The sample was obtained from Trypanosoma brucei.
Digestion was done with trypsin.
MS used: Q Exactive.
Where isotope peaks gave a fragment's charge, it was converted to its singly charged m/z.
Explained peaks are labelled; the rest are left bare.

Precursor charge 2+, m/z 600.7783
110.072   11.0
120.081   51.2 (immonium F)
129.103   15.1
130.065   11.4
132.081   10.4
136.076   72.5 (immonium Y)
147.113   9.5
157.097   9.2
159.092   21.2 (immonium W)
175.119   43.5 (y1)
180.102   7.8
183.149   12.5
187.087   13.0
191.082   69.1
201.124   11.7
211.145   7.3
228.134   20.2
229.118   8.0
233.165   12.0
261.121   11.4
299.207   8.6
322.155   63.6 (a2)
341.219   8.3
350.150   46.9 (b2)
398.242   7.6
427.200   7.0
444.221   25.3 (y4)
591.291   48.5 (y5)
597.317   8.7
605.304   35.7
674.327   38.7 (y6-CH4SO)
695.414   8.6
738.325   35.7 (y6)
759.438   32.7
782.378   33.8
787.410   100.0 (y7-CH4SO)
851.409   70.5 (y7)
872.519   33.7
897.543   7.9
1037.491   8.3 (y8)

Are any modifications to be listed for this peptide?
Yes. The peptide carries the following: oxidation on M4.

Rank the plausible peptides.
YWLM(+15.99)FGPDR (0.99)

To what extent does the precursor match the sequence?
The calculated value is m/z 600.7790, and the resulting error is -1.1 ppm.

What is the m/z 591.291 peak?
The annotation at m/z 591.291 is y5, which stands for the last 5 residues (FGPDR), charge 1+.

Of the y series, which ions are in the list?
y1, y4, y5, y6, y7 and y8.